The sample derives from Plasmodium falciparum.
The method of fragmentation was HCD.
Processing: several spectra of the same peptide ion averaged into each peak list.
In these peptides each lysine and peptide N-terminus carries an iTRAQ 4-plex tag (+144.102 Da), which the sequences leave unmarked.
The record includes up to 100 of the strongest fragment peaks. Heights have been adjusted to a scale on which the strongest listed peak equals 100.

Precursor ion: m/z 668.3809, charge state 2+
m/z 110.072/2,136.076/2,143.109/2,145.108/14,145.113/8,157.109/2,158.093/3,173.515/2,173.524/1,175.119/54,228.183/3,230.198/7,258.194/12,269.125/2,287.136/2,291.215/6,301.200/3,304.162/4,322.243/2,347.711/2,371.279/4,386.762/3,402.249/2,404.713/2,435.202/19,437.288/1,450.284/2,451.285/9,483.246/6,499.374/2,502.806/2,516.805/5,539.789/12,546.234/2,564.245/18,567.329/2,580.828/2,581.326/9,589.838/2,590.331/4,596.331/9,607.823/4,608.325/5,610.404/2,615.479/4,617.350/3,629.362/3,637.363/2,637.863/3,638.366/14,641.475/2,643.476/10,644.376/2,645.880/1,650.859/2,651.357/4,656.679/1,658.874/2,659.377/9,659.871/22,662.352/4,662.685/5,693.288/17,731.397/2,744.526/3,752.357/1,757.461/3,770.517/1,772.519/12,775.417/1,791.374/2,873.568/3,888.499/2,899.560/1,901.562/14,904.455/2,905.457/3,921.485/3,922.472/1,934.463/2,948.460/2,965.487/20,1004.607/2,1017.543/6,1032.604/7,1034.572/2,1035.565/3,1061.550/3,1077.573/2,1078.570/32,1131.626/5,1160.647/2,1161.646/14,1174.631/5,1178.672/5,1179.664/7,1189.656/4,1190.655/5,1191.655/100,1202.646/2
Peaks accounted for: 175.119: y1; 304.162: y2; 435.202: y3; 564.245: y4; 693.288: y5; 965.487: y6; 483.246: y6++; 1078.570: y7; 539.789: y7++; 258.194: b1; 371.279: b2; 643.476: b3; 772.519: b4; 386.762: b4++; 901.562: b5; 451.285: b5++; 1032.604: b6; 516.805: b6++; 1161.646: b7; 581.326: b7++; 157.109: y1-H2O; 158.093: y1-NH3; 287.136: y2-NH3; 546.234: y4-H2O; 948.460: y6-NH3; 1061.550: y7-NH3; 230.198: a1; 615.479: a3; 744.526: a4; 873.568: a5; 1004.607: a6; 659.377: prec-H2O++; 659.871: prec-NH3++; 402.249: internal-KE; 644.376: internal-LKEE; 145.108: tag ion
Sequence: LLKEEMER
Confidence in the match: 99%
Runners-up: -
Monoisotopic mass: 1334.7472 Da
Matched intensity: 55%
Cleavages seen: 7 of 7